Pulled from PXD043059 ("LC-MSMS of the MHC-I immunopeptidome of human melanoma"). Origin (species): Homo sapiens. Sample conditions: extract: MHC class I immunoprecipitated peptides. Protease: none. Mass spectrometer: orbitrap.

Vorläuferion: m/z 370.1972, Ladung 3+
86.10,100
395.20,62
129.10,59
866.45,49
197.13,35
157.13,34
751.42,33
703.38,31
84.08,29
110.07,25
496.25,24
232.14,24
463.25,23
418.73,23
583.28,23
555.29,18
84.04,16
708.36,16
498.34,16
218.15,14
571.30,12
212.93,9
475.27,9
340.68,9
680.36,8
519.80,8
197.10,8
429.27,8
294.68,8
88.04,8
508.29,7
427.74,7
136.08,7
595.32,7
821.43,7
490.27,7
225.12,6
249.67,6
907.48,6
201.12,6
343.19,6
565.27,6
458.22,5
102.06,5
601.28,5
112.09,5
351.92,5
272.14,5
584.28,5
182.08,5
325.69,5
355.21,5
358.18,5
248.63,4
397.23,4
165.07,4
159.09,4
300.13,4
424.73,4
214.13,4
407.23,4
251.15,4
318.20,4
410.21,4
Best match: ELDRSLGRY - 99%
PTMs: none
Calculated mass: 1107.5673 Da
Precursor error: +2.3 ppm
Explained intensity: 41%
Bonds covered: 7 of 8
Protein: Disheveled-associated activator of morphogenesis 2 (DAAM2, Q86T65)
Residues whose order the peaks leave open: G7-R8
Labelled peaks: 86.10 L/I immonium, 395.20 y3, 866.45 y7, 751.42 y6, 496.25 b4-H2O, 583.28 b5-H2O, 84.04 E-H2O immonium, 88.04 D immonium, 508.29 y4, 136.08 Y immonium, 595.32 y5, 490.27 y8(2+), 225.12 b2-H2O, 102.06 a1, 112.09 R-NH3 immonium, 182.08 y1, 248.63 b4-H2O(2+), 424.73 y7-H2O(2+)